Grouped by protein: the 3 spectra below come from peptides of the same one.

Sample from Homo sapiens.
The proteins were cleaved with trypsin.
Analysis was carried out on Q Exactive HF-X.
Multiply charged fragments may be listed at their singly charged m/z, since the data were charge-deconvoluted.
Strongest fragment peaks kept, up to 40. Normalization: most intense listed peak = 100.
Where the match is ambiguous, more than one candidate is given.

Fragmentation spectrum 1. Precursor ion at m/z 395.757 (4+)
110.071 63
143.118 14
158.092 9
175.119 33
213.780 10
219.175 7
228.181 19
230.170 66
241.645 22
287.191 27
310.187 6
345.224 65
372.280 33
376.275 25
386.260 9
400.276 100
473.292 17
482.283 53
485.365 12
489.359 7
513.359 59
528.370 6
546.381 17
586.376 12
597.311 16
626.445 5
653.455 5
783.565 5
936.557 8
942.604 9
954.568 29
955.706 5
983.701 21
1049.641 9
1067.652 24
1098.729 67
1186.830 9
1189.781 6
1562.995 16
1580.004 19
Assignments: y1 +R = 175.119, y3 +GI = 345.224, y4 +H = 482.283, y4^2 = 241.645, y5 +D = 597.311, y6 +K[TMT6plex] = 954.568, y7 +L = 1067.652, b1 +[TMT6plex]-G = 287.191, b2 +L = 400.276, b3 +I = 513.359, b4 +L = 626.445, b5 +K[TMT6plex] = 983.701, b6 +D = 1098.729, y1-NH3 = 158.092, y6-H2O = 936.557, y7-H2O = 1049.641, a2 = 372.280, a3 = 485.365, a5 = 955.706, prec = 1580.004, internal-K[TMT6plex]D = 473.292, internal-LK[TMT6plex]D = 586.376, Imm-H = 110.071, whole tag = 230.170
Candidate peptides:
- [TMT6plex]-GLILK[TMT6plex]DHGIR, near certain, 99%

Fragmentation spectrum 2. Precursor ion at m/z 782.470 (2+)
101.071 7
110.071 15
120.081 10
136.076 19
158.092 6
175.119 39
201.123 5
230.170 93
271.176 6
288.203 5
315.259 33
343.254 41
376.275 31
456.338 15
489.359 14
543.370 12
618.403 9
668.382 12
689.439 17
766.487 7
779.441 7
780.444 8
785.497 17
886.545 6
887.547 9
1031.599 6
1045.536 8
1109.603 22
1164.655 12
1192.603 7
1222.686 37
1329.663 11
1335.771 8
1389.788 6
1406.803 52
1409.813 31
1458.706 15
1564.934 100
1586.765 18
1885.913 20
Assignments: y1 +R = 175.119, y2 +L = 288.203, y6 = 779.441, b1 +[TMT6plex]-I = 343.254, b2 +I = 456.338, b3 +S = 543.370, b5 +LE = 785.497, b6 +T = 886.545, y1-NH3 = 158.092, y2-NH3 = 271.176, b7-H2O = 1031.599, a1 = 315.259, Imm-Y = 136.076, whole tag = 230.170
Candidate peptides:
- [TMT6plex]-IISLETYNLLR, near certain, 99%

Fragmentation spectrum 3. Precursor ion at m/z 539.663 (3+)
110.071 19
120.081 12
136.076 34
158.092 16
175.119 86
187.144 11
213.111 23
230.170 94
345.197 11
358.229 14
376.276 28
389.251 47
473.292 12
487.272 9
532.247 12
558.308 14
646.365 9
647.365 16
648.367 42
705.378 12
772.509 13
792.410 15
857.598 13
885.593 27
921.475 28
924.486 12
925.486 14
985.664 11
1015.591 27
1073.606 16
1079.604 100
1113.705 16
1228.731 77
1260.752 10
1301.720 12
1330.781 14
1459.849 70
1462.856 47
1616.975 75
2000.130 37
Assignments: y1 +R = 175.119, y3 +TL = 389.251, b1 +[TMT6plex]-Q = 358.229, b3 +K[TMT6plex]G = 772.509, b4 +L = 885.593, b6 +VE = 1113.705, b7 +D = 1228.731, y1-NH3 = 158.092, a4 = 857.598, prec = 1616.975, whole tag = 230.170
Candidate peptides:
- [TMT6plex]-QK[TMT6plex]GLVEDTLR, near certain, 99%

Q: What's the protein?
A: Plectin (PLEC, Q15149).